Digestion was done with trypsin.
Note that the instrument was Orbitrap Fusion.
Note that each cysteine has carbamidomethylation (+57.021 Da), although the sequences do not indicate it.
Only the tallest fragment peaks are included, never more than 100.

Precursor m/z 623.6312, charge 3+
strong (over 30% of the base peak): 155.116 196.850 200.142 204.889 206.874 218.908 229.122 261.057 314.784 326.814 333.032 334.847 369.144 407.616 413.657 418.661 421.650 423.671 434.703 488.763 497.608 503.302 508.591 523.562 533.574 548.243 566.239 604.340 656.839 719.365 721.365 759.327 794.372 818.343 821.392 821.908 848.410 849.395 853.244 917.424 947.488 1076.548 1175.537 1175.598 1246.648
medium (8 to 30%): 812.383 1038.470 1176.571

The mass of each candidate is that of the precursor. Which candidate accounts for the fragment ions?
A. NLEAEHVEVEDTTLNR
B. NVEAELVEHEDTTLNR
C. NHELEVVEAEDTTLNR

A

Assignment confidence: 99%
Fragment ions:
* 503.302 = y4
* 604.340 = y5
* 719.365 = y6
* 848.410 = y7
* 947.488 = y8
* 1175.598 = y10
* 656.839 = y11^2+
* 821.392 = y14^2+
* 812.383 = y14-H2O^2+
* 200.142 = a2